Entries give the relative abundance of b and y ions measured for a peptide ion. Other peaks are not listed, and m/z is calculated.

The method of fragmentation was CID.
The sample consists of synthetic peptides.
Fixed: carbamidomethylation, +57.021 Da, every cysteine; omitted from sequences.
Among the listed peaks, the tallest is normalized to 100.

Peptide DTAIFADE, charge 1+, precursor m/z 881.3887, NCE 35
263.0874 4 [y2]; 288.1190 3 [b3]; 334.1245 6 [y3];
401.2031 20 [b4]; 481.1929 53 [y4]; 548.2715 43 [b5];
594.2770 20 [y5]; 619.3086 100 [b6]; 665.3141 10 [y6];
734.3356 74 [b7]; 766.3618 2 [y7]

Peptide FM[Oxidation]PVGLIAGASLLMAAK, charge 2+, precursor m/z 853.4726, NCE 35
289.1870 3 [y3]; 295.1111 11 [b2]; 420.2275 8 [y4];
491.2323 11 [b4]; 533.3116 6 [y5]; 548.2537 4 [b5];
608.3601 1 [y13^2]; 646.3956 7 [y6]; 661.3378 20 [b6];
706.4207 93 [y15^2]; 733.4277 17 [y7]; 774.4219 32 [b7];
779.9384 3 [y16^2]; 804.4648 12 [y8]; 845.4590 14 [b8];
861.4863 54 [y9]; 902.4804 8 [b9]; 932.5234 64 [y10];
973.5176 11 [b10]; 1045.6074 50 [y11]; 1060.5496 4 [b11];
1158.6915 12 [y12]; 1173.6337 2 [b12]; 1215.7130 53 [y13];
1286.7177 7 [b13]; 1314.7814 2 [y14]; 1411.8341 100 [y15];
1417.7582 5 [b14]; 1488.7953 4 [b15]; 1559.8324 4 [b16]

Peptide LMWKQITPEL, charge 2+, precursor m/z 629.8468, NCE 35
245.1318 7 [b2]; 261.1445 1 [y2]; 358.1973 73 [y3];
431.2112 3 [b3]; 459.2449 52 [y4]; 499.7782 3 [b8^2];
507.7846 11 [y8^2]; 559.3061 2 [b4]; 564.2995 21 [b9^2];
572.3290 1 [y5]; 573.3048 10 [y9^2]; 687.3647 2 [b5];
700.3876 2 [y6]; 800.4487 51 [b6]; 828.4825 5 [y7];
901.4964 100 [b7]; 998.5492 1 [b8]; 1014.5618 22 [y8];
1127.5918 2 [b9]

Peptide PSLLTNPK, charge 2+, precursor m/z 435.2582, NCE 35
147.1128 3 [y1]; 185.0921 33 [b2]; 244.1656 15 [y2];
298.1761 22 [b3]; 343.2158 2 [y6^2]; 358.2085 11 [y3];
411.2602 16 [b4]; 459.2562 56 [y4]; 512.3079 3 [b5];
572.3402 77 [y5]; 626.3508 5 [b6]; 685.4243 100 [y6];
772.4564 69 [y7]

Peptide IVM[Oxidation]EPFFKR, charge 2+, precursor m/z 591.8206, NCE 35
175.1190 5 [y1]; 213.1598 10 [b2]; 303.2139 5 [y2];
347.7054 6 [y5^2]; 360.1952 13 [b3]; 450.2823 5 [y3];
485.7444 100 [y7^2]; 489.2378 8 [b4]; 504.7648 1 [b8^2];
535.2786 57 [y8^2]; 597.3508 3 [y4]; 694.4035 85 [y5];
733.3589 2 [b6]; 823.4461 33 [y6]; 880.4274 4 [b7];
970.4815 37 [y7]; 1008.5223 2 [b8]

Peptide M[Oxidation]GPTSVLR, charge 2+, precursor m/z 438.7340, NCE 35
175.1190 19 [y1]; 205.0641 31 [b2]; 237.6554 3 [y4^2];
288.2030 23 [y2]; 302.1169 4 [b3]; 336.7056 59 [y6^2];
365.2163 6 [y7^2]; 387.2714 25 [y3]; 403.1646 11 [b4];
474.3035 38 [y4]; 490.1966 4 [b5]; 575.3511 9 [y5];
589.2650 4 [b6]; 672.4039 100 [y6]; 702.3491 12 [b7];
729.4254 28 [y7]

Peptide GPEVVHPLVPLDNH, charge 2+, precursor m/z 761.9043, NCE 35
270.1197 7 [y2]; 284.1241 4 [b3]; 383.1925 6 [b4];
385.1466 4 [y3]; 415.2320 2 [b8^2]; 464.7662 1 [b9^2];
482.2609 7 [b5]; 498.2307 5 [y4]; 513.2925 3 [b10^2];
521.2775 5 [y9^2]; 570.8116 2 [y10^2]; 595.2834 100 [y5];
619.3198 66 [b6]; 620.3458 30 [y11^2]; 627.3481 4 [b12^2];
684.8671 8 [y12^2]; 694.3519 11 [y6]; 716.3726 12 [b7];
733.3936 9 [y13^2]; 807.4359 8 [y7]; 829.4567 8 [b8];
904.4887 86 [y8]; 928.5251 95 [b9]; 1025.5779 3 [b10];
1041.5476 40 [y9]; 1138.6619 8 [b11]; 1140.6160 11 [y10];
1239.6844 3 [y11]; 1253.6888 27 [b12]; 1367.7318 13 [b13];
1368.7271 11 [y12]